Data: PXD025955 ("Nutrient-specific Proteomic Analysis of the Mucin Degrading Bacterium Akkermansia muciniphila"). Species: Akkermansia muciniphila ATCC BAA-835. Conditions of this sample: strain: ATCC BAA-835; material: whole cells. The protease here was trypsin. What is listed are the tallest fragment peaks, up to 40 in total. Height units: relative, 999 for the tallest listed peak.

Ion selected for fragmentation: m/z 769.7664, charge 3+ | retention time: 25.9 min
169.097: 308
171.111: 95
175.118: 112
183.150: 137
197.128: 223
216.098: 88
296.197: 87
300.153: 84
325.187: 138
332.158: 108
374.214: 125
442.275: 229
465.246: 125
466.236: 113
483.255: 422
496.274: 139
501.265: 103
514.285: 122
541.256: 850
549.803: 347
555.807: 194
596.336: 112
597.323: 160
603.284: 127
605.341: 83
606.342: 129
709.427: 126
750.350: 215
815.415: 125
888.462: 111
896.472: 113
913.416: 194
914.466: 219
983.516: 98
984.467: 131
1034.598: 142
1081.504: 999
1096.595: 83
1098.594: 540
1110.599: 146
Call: QSVSVPVQTGILPIDAM(ox)IPIGR, probability 0.90
Modified residues: oxidation on M17
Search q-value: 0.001
Species: Akkermansia muciniphila
Residues the ladder does not order: Q1-S2, V3-V5, P6-G10, P13-I14, D15-I18, P19-G21
Explained peaks:
ion	m/z
y1	175.118
b2	216.098
internal VPV	296.197
internal IDA	300.153
internal PVQ	325.187
y4	442.275
b5-18	483.255
b5	501.265
y10^2+	549.803
internal PVQTGI	596.336
y11^2+	606.342
y8	888.462
b10	983.516
y10-64	1034.598
b11	1096.595
y10	1098.594